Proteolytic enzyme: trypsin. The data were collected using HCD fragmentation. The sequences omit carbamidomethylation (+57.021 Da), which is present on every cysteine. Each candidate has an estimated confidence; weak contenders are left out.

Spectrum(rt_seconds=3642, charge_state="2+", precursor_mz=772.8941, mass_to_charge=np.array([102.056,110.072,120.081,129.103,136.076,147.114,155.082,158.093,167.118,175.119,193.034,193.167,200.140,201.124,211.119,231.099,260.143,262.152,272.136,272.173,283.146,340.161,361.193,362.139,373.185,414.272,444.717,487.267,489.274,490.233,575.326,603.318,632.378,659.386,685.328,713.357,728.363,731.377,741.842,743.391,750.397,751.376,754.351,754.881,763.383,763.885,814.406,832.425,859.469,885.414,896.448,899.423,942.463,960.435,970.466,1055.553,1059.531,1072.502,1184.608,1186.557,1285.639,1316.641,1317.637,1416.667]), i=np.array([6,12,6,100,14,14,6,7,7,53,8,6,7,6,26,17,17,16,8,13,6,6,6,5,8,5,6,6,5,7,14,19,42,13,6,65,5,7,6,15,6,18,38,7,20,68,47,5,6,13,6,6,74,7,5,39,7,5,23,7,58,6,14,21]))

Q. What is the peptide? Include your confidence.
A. KMTEIQTPENTPR (prob. 99%)

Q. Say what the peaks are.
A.
- 102.056: imm. E
- 158.093: y1-NH3
- 175.119: y1
- 231.099: int(TE)
- 260.143: b2
- 272.173: y2
- 361.193: b3
- 362.139: int(MTE)
- 487.267: y4
- 490.233: b4
- 575.326: a5
- 603.318: b5
- 713.357: y6
- 731.377: b6
- 763.885: p-H2O²⁺
- 814.406: y7
- 832.425: b7
- 942.463: y8
- 1055.553: y9
- 1285.639: y11

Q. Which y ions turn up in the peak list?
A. y1, y2, y4, y6, y7, y8, y9 and y11.

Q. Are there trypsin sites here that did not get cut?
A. 1, after K1.